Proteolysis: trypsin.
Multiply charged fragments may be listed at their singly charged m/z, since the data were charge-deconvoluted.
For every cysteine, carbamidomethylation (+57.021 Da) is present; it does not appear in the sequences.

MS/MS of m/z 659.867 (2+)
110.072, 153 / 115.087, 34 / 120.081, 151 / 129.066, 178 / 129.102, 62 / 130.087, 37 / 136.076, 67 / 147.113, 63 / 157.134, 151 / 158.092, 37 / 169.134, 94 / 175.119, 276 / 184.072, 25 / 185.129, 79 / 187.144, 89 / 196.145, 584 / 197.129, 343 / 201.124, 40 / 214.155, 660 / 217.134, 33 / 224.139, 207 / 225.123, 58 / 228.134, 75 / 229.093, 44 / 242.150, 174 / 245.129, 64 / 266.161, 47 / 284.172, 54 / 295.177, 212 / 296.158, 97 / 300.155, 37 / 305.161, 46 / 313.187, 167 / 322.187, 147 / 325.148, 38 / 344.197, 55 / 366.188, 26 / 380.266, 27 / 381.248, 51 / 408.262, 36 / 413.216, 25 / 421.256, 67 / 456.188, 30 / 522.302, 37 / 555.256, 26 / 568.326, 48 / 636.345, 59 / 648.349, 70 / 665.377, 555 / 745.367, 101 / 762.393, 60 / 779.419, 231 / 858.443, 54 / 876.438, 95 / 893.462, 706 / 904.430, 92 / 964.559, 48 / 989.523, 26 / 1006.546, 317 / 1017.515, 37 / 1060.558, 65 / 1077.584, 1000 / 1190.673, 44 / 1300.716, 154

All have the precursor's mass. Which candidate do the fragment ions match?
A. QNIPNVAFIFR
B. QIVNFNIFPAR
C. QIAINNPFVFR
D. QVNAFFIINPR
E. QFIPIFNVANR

Answer: C
Count of matched b and y ions: 3 for A, 4 for B, 12 for C, 4 for D and 3 for E.

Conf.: high, 99%
Fragment ions: 120.08 = imm(F) | 157.13 = internal-IA-CO | 158.09 = y(1)-NH3 | 175.12 = y(1) | 185.13 = internal-IA | 214.16 = a(2) | 217.13 = internal-PF-CO | 224.14 = b(2)-H2O | 225.12 = b(2)-NH3 | 228.13 = internal-IN | 229.09 = internal-NN | 242.15 = b(2) | 245.13 = internal-PF | 295.18 = b(3)-H2O | 296.16 = b(3)-NH3 | 305.16 = y(2)-NH3 | 313.19 = b(3) | 322.19 = y(2) | 344.20 = internal-PFV | 408.26 = b(4)-H2O | 413.22 = internal-AINN | 421.26 = y(3) | 522.30 = b(5)-H2O | 568.33 = y(4) | 636.35 = b(6)-H2O | 648.35 = y(5)-NH3 | 665.38 = y(5) | 762.39 = y(6)-NH3 | 779.42 = y(6) | 876.44 = y(7)-NH3 | 893.46 = y(7) | 989.52 = y(8)-NH3 | 1006.55 = y(8) | 1060.56 = y(9)-NH3 | 1077.58 = y(9) | 1190.67 = y(10)